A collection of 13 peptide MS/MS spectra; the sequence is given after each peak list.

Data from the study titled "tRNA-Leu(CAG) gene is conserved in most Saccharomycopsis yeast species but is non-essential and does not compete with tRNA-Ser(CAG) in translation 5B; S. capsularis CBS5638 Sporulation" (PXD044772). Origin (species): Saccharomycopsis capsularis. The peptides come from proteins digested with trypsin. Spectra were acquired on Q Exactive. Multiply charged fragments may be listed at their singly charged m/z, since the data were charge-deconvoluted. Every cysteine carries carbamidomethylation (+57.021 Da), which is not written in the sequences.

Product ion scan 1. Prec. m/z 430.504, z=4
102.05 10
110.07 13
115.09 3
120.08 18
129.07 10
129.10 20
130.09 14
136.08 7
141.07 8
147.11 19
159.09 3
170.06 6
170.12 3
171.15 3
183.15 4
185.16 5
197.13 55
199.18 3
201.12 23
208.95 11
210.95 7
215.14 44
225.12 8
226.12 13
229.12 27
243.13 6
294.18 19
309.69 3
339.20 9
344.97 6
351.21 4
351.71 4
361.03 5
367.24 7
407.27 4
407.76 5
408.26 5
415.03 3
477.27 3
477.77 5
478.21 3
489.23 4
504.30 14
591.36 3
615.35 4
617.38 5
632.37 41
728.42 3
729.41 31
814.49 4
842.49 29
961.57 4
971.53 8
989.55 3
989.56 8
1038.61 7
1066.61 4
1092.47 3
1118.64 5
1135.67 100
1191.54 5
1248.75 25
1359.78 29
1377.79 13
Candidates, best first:
  ELVELPLRHPQLFK: near certain
Mods: none | Share of listed intensity explained: 67%
Fragment matches: a1 at 102.05, H immonium at 110.07, F immonium at 120.08, y1-H2O at 129.10, y1-NH3 at 130.09, y1 at 147.11, internal VE-CO at 201.12, a2 at 215.14, b2-H2O at 225.12, internal PQ at 226.12, internal VE at 229.12, b2 at 243.13, y2 at 294.18, internal PQL at 339.20, internal PLR at 367.24, y3 at 407.27, internal PLRH at 504.30, y5-NH3 at 615.35, y5 at 632.37, internal PLRHPQ at 729.41, y8 at 1038.61, y9-NH3 at 1118.64, y9 at 1135.67, y10 at 1248.75, y11-H2O at 1359.78, y11 at 1377.79

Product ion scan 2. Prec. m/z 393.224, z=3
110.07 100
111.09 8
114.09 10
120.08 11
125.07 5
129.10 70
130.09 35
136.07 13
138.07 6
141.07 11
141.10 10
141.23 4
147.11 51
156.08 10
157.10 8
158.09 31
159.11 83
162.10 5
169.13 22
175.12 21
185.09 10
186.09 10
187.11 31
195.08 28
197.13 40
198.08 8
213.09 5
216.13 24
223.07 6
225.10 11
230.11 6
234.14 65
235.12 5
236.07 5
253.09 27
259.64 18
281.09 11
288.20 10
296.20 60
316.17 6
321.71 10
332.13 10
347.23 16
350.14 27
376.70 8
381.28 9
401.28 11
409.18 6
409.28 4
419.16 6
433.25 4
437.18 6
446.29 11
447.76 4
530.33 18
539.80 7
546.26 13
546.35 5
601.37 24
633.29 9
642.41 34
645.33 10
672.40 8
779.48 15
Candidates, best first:
  VSPDHPVVISK: near certain
Mods: none | Share of listed intensity explained: 70%
Fragment matches: H immonium at 110.07, y1-H2O at 129.10, y1-NH3 at 130.09, y1 at 147.11, internal SP-CO at 157.10, a2 at 159.11, internal PV-CO at 169.13, internal SP at 185.09, b2 at 187.11, internal PV at 197.13, internal PD at 213.09, y2-H2O at 216.13, internal DH-CO at 225.10, y2 at 234.14, internal HP at 235.12, internal DH at 253.09, internal PVV at 296.20, y6²⁺ at 321.71, y3 at 347.23, internal PDH at 350.14, internal PVVI at 409.28, internal HPVV at 433.25, internal SPDH at 437.18, y4 at 446.29, y8²⁺ at 447.76, y10²⁺ at 539.80, internal PDHPV at 546.26, b6 at 633.29, y6 at 642.41, internal PDHPVV at 645.33, y7 at 779.48

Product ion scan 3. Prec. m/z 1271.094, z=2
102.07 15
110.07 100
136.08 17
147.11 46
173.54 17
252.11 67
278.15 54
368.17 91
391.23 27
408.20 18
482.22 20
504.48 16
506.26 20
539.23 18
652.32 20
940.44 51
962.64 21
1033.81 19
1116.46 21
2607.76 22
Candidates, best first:
  MVHNGIEYGDMQLIAEAYDIMK: very likely
Mods: none | Share of listed intensity explained: 81%
Fragment matches: H immonium at 110.07, Y immonium at 136.08, y1 at 147.11, internal HN at 252.11, y2 at 278.15, b3 at 368.17, y3 at 391.23, b4 at 482.22, y4 at 506.26, b5 at 539.23, b6 at 652.32, y8 at 940.44, b10 at 1116.46

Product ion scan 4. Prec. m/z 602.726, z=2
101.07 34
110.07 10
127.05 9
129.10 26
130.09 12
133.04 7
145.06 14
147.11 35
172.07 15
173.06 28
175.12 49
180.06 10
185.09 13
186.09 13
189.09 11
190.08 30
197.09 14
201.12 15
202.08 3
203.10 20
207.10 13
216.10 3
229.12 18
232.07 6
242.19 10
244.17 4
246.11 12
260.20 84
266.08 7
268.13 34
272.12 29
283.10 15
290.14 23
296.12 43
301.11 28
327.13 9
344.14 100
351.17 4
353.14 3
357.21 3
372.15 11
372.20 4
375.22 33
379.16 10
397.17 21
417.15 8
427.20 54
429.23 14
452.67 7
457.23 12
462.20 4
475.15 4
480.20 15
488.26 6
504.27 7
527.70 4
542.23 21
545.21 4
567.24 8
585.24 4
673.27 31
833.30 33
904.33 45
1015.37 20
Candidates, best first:
  DGQACMDHDR: near certain
Mods: only the fixed ones | Share of listed intensity explained: 37%
Fragment matches: Q immonium at 101.07, H immonium at 110.07, C(cam) immonium at 133.04, a2 at 145.06, b2 at 173.06, y1 at 175.12, b3-H2O at 283.10, y2 at 290.14, b3 at 301.11, b4 at 372.15, y6²⁺ at 417.15, y3 at 427.20, y7²⁺ at 452.67, y4 at 542.23, y9²⁺ at 545.21, y5 at 673.27, y6 at 833.30, y7 at 904.33, y8-NH3 at 1015.37

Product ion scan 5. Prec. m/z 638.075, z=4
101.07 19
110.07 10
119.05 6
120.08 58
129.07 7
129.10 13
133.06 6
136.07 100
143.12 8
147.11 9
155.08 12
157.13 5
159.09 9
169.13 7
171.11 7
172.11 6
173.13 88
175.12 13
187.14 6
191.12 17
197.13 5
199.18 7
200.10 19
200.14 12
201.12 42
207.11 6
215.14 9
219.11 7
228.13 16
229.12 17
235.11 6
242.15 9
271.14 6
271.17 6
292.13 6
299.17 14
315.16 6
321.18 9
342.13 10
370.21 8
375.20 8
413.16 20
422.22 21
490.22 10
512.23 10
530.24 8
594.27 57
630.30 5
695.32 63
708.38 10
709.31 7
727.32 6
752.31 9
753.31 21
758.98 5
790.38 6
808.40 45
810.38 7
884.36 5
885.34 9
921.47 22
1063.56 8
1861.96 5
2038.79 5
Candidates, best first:
  SINPDEAVAYGAAVQAAILTGDTSSK: very likely
Mods: none | Share of listed intensity explained: 70%
Fragment matches: Q immonium at 101.07, internal GA at 129.07, y1-H2O at 129.10, Y immonium at 136.07, internal AV-CO at 143.12, y1 at 147.11, internal AV at 171.11, internal QA-CO at 172.11, a2 at 173.13, internal LT-CO at 187.14, internal LT-H2O at 197.13, internal QA at 200.10, internal IN-CO at 200.14, b2 at 201.12, internal AY-CO at 207.11, internal LT at 215.14, internal IN at 228.13, internal AY at 235.11, internal AVA at 242.15, internal QAA at 271.14, internal AYG at 292.13, internal AVQ at 299.17, b3 at 315.16, y3 at 321.18, internal PDE at 342.13, internal AAVQ at 370.21, internal PDEA at 413.16, y4 at 422.22, y6 at 594.27, y7 at 695.32, b7-H2O at 709.31, b7 at 727.32, y8-H2O at 790.38, y8 at 808.40, y9 at 921.47, y11 at 1063.56

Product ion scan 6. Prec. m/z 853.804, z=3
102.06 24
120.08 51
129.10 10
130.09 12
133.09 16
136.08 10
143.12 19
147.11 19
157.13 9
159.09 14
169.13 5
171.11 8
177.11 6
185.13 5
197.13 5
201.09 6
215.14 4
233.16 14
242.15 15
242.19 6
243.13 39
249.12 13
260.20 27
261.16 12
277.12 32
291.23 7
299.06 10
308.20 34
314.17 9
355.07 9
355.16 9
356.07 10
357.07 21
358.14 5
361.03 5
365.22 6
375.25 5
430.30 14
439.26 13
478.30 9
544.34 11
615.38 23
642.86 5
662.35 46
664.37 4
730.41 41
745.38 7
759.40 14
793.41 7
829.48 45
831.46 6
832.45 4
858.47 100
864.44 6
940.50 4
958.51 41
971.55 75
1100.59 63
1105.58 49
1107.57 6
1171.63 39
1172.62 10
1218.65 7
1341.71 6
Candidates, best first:
  GIPPLPAGEPVLEAIFEVDANGILK: near certain
Mods: none | Share of listed intensity explained: 42%
Fragment matches: E immonium at 102.06, F immonium at 120.08, y1-H2O at 129.10, y1-NH3 at 130.09, a2 at 143.12, y1 at 147.11, b2 at 171.11, y2-H2O at 242.19, y2 at 260.20, y6²⁺ at 308.20, internal LEA at 314.17, internal PAGE at 355.16, internal DANG at 358.14, b4 at 365.22, y4 at 430.30, internal EPVL at 439.26, b5 at 478.30, y5 at 544.34, y6 at 615.38, y7 at 730.41, y8 at 829.48, b9 at 832.45, y9-H2O at 940.50, y9 at 958.51, y10 at 1105.58

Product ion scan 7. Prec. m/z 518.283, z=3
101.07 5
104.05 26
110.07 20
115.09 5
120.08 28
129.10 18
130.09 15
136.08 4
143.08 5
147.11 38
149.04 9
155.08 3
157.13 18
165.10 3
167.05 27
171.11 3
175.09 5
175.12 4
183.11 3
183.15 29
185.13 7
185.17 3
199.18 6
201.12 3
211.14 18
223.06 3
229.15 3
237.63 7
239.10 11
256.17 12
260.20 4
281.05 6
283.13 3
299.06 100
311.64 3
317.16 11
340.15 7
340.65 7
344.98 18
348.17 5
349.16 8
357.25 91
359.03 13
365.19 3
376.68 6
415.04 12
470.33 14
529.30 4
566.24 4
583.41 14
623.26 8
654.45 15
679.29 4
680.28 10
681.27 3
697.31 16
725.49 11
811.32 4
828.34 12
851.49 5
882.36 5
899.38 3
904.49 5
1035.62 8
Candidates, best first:
  QVHAM[+15.9949]GGMAALIPIK: near certain
Mods: oxidation on M5 | Share of listed intensity explained: 59%
Fragment matches: a1 at 101.07, M immonium at 104.05, H immonium at 110.07, internal AA-CO at 115.09, y1-H2O at 129.10, y1-NH3 at 130.09, internal AA at 143.08, y1 at 147.11, internal AL-CO at 157.13, internal IP-CO at 183.15, internal AL at 185.13, internal IP at 211.14, internal AAL at 256.17, y2 at 260.20, b5-H2O²⁺ at 283.13, b6-H2O²⁺ at 311.64, b7-H2O²⁺ at 340.15, b7-NH3²⁺ at 340.65, b3-NH3 at 348.17, b7²⁺ at 349.16, y3 at 357.25, b3 at 365.19, y4 at 470.33, b5-NH3 at 566.24, y5 at 583.41, b6-NH3 at 623.26, y6 at 654.45, b7-H2O at 679.29, b7-NH3 at 680.28, b7 at 697.31, y7 at 725.49, b8-NH3 at 811.32, b8 at 828.34, b9-NH3 at 882.36, b9 at 899.38

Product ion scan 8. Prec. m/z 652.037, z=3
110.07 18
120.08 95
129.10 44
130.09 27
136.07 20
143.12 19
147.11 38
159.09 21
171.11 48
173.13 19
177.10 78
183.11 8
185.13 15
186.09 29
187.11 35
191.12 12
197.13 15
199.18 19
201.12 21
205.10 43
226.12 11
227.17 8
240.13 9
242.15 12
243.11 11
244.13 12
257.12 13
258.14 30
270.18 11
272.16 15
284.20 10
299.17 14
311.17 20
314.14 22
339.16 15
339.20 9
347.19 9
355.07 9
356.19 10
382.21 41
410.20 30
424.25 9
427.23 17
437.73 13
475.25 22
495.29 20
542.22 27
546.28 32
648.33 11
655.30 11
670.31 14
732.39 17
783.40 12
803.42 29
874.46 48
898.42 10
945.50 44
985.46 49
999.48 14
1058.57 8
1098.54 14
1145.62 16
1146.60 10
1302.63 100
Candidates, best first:
  LGANAILGVSLAASRAAAAEK: very likely
Mods: none | Share of listed intensity explained: 38%
Fragment matches: y1-H2O at 129.10, y1-NH3 at 130.09, a2 at 143.12, y1 at 147.11, b2 at 171.11, internal GVS-H2O at 226.12, b3 at 242.15, internal GAN at 243.11, internal GVS at 244.13, internal ANA at 257.12, y2-H2O at 258.14, internal SLA at 272.16, internal ILG at 284.20, internal NAI at 299.17, internal GANA at 314.14, b4-NH3 at 339.16, y3 at 347.19, b4 at 356.19, b5-NH3 at 410.20, b5 at 427.23, y9²⁺ at 437.73, y8 at 803.42, y9 at 874.46, y10 at 945.50, y11 at 1058.57, y12 at 1145.62

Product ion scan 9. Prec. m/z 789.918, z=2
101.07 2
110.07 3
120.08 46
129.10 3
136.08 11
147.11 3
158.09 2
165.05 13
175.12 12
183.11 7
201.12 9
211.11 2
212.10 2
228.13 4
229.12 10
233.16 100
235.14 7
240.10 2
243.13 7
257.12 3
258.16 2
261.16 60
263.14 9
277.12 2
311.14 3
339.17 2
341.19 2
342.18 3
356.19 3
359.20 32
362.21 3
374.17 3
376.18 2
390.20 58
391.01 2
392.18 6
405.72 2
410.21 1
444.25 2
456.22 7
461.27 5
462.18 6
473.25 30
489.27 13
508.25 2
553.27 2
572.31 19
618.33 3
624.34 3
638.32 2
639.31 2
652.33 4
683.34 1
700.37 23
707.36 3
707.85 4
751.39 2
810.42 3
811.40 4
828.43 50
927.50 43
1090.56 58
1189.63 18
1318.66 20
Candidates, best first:
  FIEVYVQQVNPSR: near certain
Mods: none | Share of listed intensity explained: 91%
Fragment matches: Q immonium at 101.07, F immonium at 120.08, Y immonium at 136.08, y1-NH3 at 158.09, y1 at 175.12, internal EV-CO at 201.12, internal EV-H2O at 211.11, internal NP at 212.10, internal VQ at 228.13, internal EV at 229.12, a2 at 233.16, internal VY-CO at 235.14, internal IE at 243.13, internal QQ at 257.12, b2 at 261.16, internal VY at 263.14, y3-H2O at 341.19, y3-NH3 at 342.18, internal VQQ at 356.19, y3 at 359.20, a3 at 362.21, internal EVY-H2O at 374.17, b3 at 390.20, internal EVY at 392.18, y7-H2O²⁺ at 405.72, y4-NH3 at 456.22, a4 at 461.27, y4 at 473.25, b4 at 489.27, y5 at 572.31, a5 at 624.34, b5 at 652.33, y6-NH3 at 683.34, y6 at 700.37, b6 at 751.39, y7-H2O at 810.42, y7-NH3 at 811.40, y7 at 828.43, y8 at 927.50, y9 at 1090.56, y10 at 1189.63, y11 at 1318.66

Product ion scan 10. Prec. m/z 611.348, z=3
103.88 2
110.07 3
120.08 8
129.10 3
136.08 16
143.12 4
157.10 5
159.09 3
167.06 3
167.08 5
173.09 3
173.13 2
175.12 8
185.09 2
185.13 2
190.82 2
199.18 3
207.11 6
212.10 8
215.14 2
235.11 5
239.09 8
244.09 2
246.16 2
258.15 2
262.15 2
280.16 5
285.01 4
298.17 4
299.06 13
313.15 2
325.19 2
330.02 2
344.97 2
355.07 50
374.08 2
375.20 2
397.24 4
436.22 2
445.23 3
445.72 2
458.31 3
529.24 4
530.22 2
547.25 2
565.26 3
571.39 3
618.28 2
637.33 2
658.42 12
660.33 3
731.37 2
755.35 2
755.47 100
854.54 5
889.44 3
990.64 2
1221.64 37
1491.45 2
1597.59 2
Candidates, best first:
  YATASAIAASAVPSLVLAR: near certain
Mods: none | Share of listed intensity explained: 52%
Fragment matches: Y immonium at 136.08, internal PS-CO at 157.10, internal PS-H2O at 167.08, internal AT at 173.09, y1 at 175.12, internal PS at 185.09, internal AI at 185.13, a2 at 207.11, b2 at 235.11, y2 at 246.16, internal SAV at 258.15, internal PSL-H2O at 280.16, internal PSL at 298.17, internal VPSL at 397.24, y4 at 458.31, b6-H2O at 547.25, b6 at 565.26, y5 at 571.39, y6 at 658.42, b7-H2O at 660.33, b8-H2O at 731.37, y7 at 755.47, y8 at 854.54, b10-H2O at 889.44

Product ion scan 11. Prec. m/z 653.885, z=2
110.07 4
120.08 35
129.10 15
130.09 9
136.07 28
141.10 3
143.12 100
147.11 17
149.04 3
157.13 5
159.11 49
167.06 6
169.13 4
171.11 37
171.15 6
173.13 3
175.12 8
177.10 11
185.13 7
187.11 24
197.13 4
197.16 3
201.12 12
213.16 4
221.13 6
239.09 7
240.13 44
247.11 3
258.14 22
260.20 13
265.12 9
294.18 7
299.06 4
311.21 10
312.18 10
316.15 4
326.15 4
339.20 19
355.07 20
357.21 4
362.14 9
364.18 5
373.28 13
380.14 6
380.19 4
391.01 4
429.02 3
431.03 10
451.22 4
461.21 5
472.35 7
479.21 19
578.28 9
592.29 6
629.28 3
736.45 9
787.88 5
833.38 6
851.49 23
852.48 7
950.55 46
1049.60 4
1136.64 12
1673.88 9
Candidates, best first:
  GISVVDTYVILK: near certain
Mods: none | Share of listed intensity explained: 67%
Fragment matches: y1-H2O at 129.10, y1-NH3 at 130.09, Y immonium at 136.07, a2 at 143.12, y1 at 147.11, internal SV-CO at 159.11, b2 at 171.11, internal IS-CO at 173.13, internal SV at 187.11, internal IS at 201.12, internal VI at 213.16, b3-H2O at 240.13, internal TY-H2O at 247.11, b3 at 258.14, y2 at 260.20, internal TY at 265.12, internal VDT at 316.15, b4-H2O at 339.20, b4 at 357.21, internal DTY-H2O at 362.14, internal TYV at 364.18, y3 at 373.28, internal DTY at 380.14, y4 at 472.35, internal VDTY at 479.21, y7 at 851.49, y8 at 950.55

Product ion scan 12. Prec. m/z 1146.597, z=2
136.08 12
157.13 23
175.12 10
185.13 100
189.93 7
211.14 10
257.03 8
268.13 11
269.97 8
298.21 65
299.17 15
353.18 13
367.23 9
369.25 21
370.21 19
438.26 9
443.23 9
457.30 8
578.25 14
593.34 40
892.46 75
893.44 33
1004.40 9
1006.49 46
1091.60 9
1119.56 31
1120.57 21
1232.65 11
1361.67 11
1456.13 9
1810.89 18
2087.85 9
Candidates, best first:
  AILANPSTYEILNPSDFGLTR: very likely
Mods: none | Share of listed intensity explained: 67%
Fragment matches: Y immonium at 136.08, a2 at 157.13, y1 at 175.12, b2 at 185.13, b3 at 298.21, internal LAN at 299.17, b4 at 369.25, internal PSTYE at 578.25, y5 at 593.34, y8 at 892.46, y9 at 1006.49, y10 at 1119.56, y11 at 1232.65

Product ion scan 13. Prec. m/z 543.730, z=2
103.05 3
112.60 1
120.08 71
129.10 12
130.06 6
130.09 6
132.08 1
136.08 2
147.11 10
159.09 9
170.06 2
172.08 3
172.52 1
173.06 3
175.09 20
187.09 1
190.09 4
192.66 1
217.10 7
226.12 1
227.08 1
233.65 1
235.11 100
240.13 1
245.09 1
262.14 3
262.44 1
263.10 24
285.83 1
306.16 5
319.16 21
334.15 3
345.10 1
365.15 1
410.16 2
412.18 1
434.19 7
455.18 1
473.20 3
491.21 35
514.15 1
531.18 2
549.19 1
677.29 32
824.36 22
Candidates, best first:
  DFFWGDGDK: near certain
Mods: none | Share of listed intensity explained: 84%
Fragment matches: F immonium at 120.08, y1-H2O at 129.10, y1-NH3 at 130.09, y1 at 147.11, W immonium at 159.09, internal GD at 173.06, a2 at 235.11, b2-H2O at 245.09, y2 at 262.14, b2 at 263.10, internal FW-CO at 306.16, y3 at 319.16, internal FW at 334.15, internal GDGD at 345.10, y4 at 434.19, y5-H2O at 473.20, y5 at 491.21, y6 at 677.29, y7 at 824.36